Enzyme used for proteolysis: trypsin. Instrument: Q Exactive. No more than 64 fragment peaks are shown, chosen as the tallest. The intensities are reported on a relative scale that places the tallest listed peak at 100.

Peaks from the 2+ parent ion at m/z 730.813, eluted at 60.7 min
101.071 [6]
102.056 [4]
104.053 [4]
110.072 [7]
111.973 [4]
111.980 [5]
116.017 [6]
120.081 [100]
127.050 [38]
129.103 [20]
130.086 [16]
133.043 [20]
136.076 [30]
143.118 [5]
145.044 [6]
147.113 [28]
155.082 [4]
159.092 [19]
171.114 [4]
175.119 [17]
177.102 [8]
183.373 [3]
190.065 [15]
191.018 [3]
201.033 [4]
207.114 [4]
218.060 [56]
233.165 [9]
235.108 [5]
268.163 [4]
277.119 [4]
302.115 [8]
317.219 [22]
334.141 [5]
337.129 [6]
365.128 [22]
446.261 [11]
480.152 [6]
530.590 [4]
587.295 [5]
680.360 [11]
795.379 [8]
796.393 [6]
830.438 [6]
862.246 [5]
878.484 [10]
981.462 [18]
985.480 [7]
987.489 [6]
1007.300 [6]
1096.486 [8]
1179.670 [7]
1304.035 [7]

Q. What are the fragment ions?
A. 147.11 (y1 +K), 317.22 (y3 +GI), 446.26 (y4 +E), 680.36 (y6 +SF), 795.38 (y7 +D), 981.46 (y8 +W), 1096.49 (y9 +D), 218.06 (b2 +C(cam)G), 365.13 (b3 +F), 480.15 (b4 +D), 129.10 (y1-H2O), 130.09 (y1-NH3), 133.04 (a1), 190.07 (a2), 337.13 (a3), 143.12 (internal GI-CO), 171.11 (internal GI), 207.11 (internal SF-CO), 235.11 (internal SF), 277.12 (internal FE), 302.12 (internal DW), 334.14 (internal FEG), 102.06 (imm. E), 120.08 (imm. F), 159.09 (imm. W)

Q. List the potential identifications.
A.
* C(cam)GFDWDSFEGIK [0.99]

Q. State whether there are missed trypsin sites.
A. There are none.